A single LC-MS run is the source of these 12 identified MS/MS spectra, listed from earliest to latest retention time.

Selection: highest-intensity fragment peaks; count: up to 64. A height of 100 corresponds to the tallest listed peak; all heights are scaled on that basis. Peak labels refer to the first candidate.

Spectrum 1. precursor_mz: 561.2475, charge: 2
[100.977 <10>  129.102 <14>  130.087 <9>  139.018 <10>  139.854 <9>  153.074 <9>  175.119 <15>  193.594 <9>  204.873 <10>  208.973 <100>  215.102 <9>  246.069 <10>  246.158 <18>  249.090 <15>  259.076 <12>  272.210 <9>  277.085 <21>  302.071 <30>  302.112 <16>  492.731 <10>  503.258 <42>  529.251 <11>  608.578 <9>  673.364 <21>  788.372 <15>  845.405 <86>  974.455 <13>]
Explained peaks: 175.119 y1, 246.158 y2, 503.258 y4, 673.364 y6, 845.405 y8, 974.455 y9, 277.085 b2, 259.076 b2-H2O, 249.090 a2, 529.251 precursor-CH4SO++
Ranking:
- M[+15.9949]EGDGIQEAR [near certain, 99%]
Elemental formula: C43H72N14O19S; Matched intensity: 47%; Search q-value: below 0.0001; Protein match: Quinone-dependent D-lactate dehydrogenase (dld, A0A3Q8CZ26); Protein positions: 386-395

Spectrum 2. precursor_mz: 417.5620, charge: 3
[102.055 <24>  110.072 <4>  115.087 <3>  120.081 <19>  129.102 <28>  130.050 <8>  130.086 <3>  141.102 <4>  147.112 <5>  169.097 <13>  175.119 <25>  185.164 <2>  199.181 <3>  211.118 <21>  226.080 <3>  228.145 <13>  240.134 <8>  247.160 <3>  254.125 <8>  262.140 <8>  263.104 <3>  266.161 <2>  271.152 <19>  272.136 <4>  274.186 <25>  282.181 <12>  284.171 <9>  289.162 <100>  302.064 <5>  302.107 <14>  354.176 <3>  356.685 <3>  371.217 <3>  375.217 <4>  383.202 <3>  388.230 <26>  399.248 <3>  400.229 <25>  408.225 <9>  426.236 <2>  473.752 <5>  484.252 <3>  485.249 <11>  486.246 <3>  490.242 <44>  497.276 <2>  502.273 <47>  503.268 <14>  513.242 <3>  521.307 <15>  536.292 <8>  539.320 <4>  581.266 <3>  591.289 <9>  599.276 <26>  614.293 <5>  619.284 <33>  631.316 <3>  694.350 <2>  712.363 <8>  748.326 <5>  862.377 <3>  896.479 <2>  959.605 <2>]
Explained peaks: 147.112 y1, 284.171 y2, 484.252 y4, 599.276 y5, 712.363 y6, 356.685 y6++, 497.276 y9++, 426.236 b4, 539.320 b5, 896.479 b8, 129.102 y1-H2O, 130.086 y1-NH3, 266.161 y2-H2O, 581.266 y5-H2O, 694.350 y6-H2O, 240.134 b2-H2O, 169.097 b3-H2O++, 408.225 b4-H2O, 521.307 b5-H2O, 375.217 b7-H2O++, 102.055 a1, 282.181 internal PAI, 110.072 H immonium
Ranking:
- EKPAIIDEAHK [near certain, 99%]
Elemental formula: C55H91N15O18; Matched intensity: 26%; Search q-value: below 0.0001; Protein match: DNA-directed RNA polymerase subunit beta' (rpoC, A0A3Q8CS41); Protein positions: 670-680
Probably co-isolated: ARFDEENNVR, 3+, precursor 417.20. Ions: 175.119 y1, 228.145 b2, 274.186 y2, 388.230 y3, 490.242 b4, 502.273 y4, 619.284 b5, 631.316 y5, 748.326 b6

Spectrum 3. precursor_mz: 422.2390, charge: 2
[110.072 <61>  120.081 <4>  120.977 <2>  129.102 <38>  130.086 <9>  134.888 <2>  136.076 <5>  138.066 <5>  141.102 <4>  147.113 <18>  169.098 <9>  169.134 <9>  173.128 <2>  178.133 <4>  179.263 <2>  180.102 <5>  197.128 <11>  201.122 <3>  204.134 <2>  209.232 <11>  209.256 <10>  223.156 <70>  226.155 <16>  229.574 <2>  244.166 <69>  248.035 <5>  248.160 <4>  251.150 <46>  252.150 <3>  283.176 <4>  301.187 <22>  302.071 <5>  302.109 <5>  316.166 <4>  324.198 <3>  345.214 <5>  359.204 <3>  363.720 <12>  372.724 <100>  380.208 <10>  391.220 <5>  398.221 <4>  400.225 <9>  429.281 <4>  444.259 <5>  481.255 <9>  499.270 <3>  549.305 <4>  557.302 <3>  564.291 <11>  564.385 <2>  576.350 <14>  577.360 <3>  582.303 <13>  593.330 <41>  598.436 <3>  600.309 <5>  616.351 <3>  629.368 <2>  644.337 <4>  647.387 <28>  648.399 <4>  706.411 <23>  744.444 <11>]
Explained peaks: 147.113 y1, 244.166 y2, 345.214 y3, 593.330 y5, 706.411 y6, 251.150 b2, 398.221 b3, 499.270 b4, 600.309 b5, 129.102 y1-H2O, 130.086 y1-NH3, 226.155 y2-H2O, 380.208 b3-H2O, 481.255 b4-H2O, 582.303 b5-H2O, 223.156 a2, 110.072 H immonium, 120.081 F immonium
Ranking:
- HIFTTPK [very likely, 90%]
- HLFTTPK [long shot, 10%]
I/L variants: identical fragment masses.
Elemental formula: C40H62N10O10; Matched intensity: 54%
Probably co-isolated: VPAFKPGK, 2+, precursor 422.26. Ions: 197.128 b2, 204.134 y2, 301.187 y3, 429.281 y4, 576.350 y5, 647.387 y6, 744.444 y7

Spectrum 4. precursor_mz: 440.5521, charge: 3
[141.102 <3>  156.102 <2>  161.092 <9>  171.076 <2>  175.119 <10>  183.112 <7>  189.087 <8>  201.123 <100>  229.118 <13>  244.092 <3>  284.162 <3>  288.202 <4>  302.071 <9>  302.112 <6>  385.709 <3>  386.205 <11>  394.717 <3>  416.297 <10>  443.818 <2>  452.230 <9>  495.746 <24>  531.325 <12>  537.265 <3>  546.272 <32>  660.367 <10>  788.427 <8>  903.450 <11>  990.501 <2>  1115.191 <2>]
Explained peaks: 175.119 y1, 288.202 y2, 416.297 y3, 531.325 y4, 660.367 y5, 788.427 y6, 394.717 y6++, 903.450 y7, 452.230 y7++, 495.746 y8++, 546.272 y9++, 229.118 b2, 385.709 y6-H2O++, 386.205 y6-NH3++, 537.265 y9-H2O++, 201.123 a2, 161.092 internal TS-CO, 171.076 internal TS-H2O, 189.087 internal TS, 244.092 internal DQ
Ranking:
- DLTSDQEDKIR [near certain, 99%]
Elemental formula: C53H90N16O23; Matched intensity: 89%; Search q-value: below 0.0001; Protein match: Small ribosomal subunit protein uS13 (rpsM, A0A3Q8C8L9); Protein positions: 47-57

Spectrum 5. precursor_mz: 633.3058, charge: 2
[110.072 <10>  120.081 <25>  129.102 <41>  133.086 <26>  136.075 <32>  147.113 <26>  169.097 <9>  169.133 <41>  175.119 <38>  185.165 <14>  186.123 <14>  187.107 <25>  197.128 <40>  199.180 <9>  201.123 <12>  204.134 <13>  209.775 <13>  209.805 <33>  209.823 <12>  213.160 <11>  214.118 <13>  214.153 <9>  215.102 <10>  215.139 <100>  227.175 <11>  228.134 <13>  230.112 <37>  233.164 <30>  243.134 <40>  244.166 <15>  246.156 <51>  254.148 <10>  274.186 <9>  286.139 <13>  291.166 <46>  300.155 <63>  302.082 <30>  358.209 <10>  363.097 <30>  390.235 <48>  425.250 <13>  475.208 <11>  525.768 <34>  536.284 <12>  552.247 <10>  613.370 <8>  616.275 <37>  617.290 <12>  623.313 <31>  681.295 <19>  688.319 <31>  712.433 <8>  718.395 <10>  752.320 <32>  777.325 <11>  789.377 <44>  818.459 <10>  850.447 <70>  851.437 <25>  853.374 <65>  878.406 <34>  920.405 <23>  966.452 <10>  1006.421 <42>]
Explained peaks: 175.119 y1, 552.247 y4, 681.295 y5, 752.320 y6, 853.374 y7, 966.452 y8, 300.155 b3, 617.290 y5-CH4SO, 789.377 y7-CH4SO
Ranking:
- ADLLTAEETM[+15.9949]R [very likely, 90%]
Elemental formula: C51H88N14O21S; Matched intensity: 18%; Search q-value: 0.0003; Protein match: Small ribosomal subunit biogenesis GTPase RsgA (rsgA, A0A3Q8CYD8); Protein positions: 114-124

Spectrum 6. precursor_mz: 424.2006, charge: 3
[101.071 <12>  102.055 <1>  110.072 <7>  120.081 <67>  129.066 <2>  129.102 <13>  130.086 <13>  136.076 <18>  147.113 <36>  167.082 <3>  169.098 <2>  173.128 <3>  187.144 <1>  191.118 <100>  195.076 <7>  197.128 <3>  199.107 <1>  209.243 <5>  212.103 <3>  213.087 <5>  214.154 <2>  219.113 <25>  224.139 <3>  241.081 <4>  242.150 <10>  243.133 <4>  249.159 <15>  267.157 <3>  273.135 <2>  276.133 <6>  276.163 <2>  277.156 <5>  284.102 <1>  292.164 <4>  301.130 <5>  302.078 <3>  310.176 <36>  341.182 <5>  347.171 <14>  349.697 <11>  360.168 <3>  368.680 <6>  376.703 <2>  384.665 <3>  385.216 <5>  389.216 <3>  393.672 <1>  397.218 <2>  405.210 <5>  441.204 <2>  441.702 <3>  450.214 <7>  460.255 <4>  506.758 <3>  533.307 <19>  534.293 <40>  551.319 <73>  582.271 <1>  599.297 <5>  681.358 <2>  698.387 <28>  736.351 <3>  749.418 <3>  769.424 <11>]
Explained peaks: 397.218 y3, 599.297 y5, 736.351 y6, 368.680 y6++, 450.214 y7++, 506.758 y8++, 242.150 y2-H2O, 243.133 y2-NH3, 582.271 y5-NH3, 360.168 y6-NH3++, 441.702 y7-NH3++, 241.081 b2-H2O, 102.055 a1, 101.071 Q immonium, 110.072 H immonium, 136.076 Y immonium
Ranking:
- EEIYHAMHQL [very likely, 90%]
Elemental formula: C56H83N15O17S; Matched intensity: 13%; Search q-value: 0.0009

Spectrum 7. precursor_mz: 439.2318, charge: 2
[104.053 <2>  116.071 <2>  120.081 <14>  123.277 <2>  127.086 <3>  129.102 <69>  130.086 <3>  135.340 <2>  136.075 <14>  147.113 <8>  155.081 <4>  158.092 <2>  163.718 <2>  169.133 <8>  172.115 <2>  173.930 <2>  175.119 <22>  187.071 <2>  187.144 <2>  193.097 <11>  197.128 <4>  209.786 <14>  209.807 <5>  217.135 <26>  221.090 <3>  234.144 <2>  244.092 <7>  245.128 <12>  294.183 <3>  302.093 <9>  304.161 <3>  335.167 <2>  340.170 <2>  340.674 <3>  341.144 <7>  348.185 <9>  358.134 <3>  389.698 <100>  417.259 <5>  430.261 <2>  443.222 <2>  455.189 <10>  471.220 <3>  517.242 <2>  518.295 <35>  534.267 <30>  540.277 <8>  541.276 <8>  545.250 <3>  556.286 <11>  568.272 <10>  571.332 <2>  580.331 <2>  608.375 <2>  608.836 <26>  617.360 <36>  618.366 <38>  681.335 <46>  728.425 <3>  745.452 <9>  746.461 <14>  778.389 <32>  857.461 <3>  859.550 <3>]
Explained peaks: 147.113 y1, 234.144 y2, 348.185 y3, 534.267 y4, 681.335 y5, 778.389 y6, 389.698 y6++, 197.128 b2, 129.102 y1-H2O, 130.086 y1-NH3, 517.242 y4-NH3, 169.133 a2, 545.250 internal PFWN, 120.081 F immonium
Ranking:
- VPFWNSK [near certain, 99%]
Elemental formula: C43H60N10O10; Matched intensity: 45%; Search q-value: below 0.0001

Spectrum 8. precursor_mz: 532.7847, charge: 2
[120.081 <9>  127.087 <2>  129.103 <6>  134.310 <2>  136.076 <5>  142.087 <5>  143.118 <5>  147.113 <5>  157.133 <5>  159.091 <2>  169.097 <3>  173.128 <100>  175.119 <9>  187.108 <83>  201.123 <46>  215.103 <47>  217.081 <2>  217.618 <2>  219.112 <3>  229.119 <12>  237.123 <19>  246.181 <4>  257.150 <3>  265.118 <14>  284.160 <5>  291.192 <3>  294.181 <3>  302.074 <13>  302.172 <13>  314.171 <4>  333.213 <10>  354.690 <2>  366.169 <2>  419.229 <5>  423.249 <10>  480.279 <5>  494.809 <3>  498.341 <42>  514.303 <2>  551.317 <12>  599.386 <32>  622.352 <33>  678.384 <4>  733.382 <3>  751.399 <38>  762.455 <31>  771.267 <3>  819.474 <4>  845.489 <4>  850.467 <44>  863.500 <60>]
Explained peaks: 147.113 y1, 246.181 y2, 333.213 y3, 480.279 y4, 551.317 y5, 622.352 y6, 751.399 y7, 850.467 y8, 215.103 b2, 314.171 b3, 129.103 y1-H2O, 733.382 y7-H2O, 187.108 a2, 120.081 F immonium
Ranking:
- DVVEAAFSVK [near certain, 99%]
Elemental formula: C48H77N11O16; Matched intensity: 39%; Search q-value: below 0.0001; Protein match: Probable manganese-dependent inorganic pyrophosphatase (ppaC, A0A3Q8CYC6); Protein positions: 271-280

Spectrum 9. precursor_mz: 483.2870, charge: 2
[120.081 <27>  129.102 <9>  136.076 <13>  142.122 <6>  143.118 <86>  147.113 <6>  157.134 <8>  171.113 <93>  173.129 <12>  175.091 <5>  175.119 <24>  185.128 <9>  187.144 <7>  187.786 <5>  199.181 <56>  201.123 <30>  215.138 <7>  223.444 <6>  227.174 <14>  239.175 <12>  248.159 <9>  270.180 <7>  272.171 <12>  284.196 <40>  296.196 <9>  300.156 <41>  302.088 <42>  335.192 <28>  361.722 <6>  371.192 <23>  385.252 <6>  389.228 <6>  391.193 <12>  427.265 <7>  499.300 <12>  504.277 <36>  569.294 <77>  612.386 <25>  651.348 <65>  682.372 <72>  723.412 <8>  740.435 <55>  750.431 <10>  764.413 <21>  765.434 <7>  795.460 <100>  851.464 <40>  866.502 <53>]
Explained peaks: 147.113 y1, 248.159 y2, 335.192 y3, 569.294 y5, 682.372 y6, 795.460 y7, 866.502 y8, 171.113 b2, 284.196 b3, 129.102 y1-H2O, 389.228 y7-H2O++, 143.118 a2, 157.134 internal AL-CO, 173.129 internal LS-CO, 185.128 internal AL, 199.181 internal LL-CO, 201.123 internal LS, 227.174 internal LL, 120.081 F immonium
Ranking:
- VALLSFSTK [near certain, 99%]
Elemental formula: C45H76N10O13; Matched intensity: 58%; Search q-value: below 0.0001; Protein match: Phosphate acetyltransferase (BSQ49_03225, A0A3Q8CCL4); Protein positions: 198-206

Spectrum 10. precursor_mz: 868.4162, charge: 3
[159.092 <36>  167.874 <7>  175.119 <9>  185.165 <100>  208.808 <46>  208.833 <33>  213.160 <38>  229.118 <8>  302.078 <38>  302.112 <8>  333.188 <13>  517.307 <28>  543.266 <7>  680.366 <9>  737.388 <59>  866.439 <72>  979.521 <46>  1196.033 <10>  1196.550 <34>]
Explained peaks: 175.119 y1, 333.188 y3, 517.307 y5, 680.366 y6, 737.388 y7, 866.439 y8, 979.521 y9, 1196.033 y21++, 213.160 b2, 185.165 a2, 229.118 internal ID, 159.092 W immonium
Ranking:
- VIDSQLSEHQDEGWLEGYALTGR [very likely, 90%]
Elemental formula: C113H171N31O40; Matched intensity: 71%; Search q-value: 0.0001; Protein match: Probable phosphoketolase (BSQ49_05445, A0A3Q8CC37); Protein positions: 457-479

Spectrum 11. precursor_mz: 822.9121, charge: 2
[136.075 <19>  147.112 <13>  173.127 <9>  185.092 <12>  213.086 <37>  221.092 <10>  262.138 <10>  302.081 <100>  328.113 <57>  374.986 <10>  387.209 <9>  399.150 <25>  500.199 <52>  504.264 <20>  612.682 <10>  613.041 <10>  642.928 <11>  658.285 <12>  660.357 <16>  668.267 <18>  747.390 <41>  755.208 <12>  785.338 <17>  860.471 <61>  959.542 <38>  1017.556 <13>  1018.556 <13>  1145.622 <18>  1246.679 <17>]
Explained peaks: 147.112 y1, 262.138 y2, 504.264 y4, 660.357 y6, 747.390 y7, 860.471 y8, 959.542 y9, 1145.622 y10, 1246.679 y11, 213.086 b2, 328.113 b3, 399.150 b4, 500.199 b5, 785.338 b7, 668.267 b6-H2O, 185.092 a2
Ranking:
- DPDATWVLSGVELDK [near certain, 99%]
Elemental formula: C73H113N17O26; Matched intensity: 66%; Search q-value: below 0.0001; Protein match: GTPase Obg (obgE, A0A3S6QQ17); Protein positions: 373-387

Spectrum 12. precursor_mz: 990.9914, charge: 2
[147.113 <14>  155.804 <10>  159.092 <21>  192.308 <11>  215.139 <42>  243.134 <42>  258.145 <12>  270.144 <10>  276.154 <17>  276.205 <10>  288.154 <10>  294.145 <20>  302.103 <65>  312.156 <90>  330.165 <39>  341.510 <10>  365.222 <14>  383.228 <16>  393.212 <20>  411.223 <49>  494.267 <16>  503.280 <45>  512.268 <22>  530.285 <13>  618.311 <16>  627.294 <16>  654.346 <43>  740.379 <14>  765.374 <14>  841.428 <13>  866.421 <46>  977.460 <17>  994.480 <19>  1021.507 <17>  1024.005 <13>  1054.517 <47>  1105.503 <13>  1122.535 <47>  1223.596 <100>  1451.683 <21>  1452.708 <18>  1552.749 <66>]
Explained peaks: 147.113 y1, 276.154 y2, 503.280 y4, 618.311 y5, 765.374 y6, 866.421 y7, 994.480 y8, 1122.535 y9, 1223.596 y10, 1451.683 y12, 1552.749 y13, 243.134 b2, 330.165 b3, 530.285 b5, 258.145 y2-H2O, 977.460 y8-NH3, 1105.503 y9-NH3, 312.156 b3-H2O, 411.223 b4-H2O, 512.268 b5-H2O, 627.294 b6-H2O, 740.379 b7-H2O, 841.428 b8-H2O, 215.139 a2, 270.144 internal SVT-H2O, 288.154 internal SVT
Ranking:
- ELSVTDLTQQTFDNIEK [near certain, 99%]
Elemental formula: C85H137N21O33; Matched intensity: 70%; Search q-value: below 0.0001; Protein match: Glutamyl-tRNA(Gln) amidotransferase subunit A (gatA, A0A3Q8C8M1); Protein positions: 19-35

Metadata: Cultures TCA-precipitated, acetone washed, urea lysis with glass-bead disruption, DTT reduction, chloroacetamide alkylation, trypsin digestion, C18 desalting; nanoLC C18 120 min gradient on Q Exactive HF, data-dependent HCD, label-free. Experimental condition: organism: Liquorilactobacillus hordei; strain: TMW 1.1822; material: whole culture cells; treatment: none (single culture); time: 10 hour; medium: water kefir medium. Enzyme: trypsin. Peptides were fragmented with HCD and the spectra were recorded on Q Exactive HF.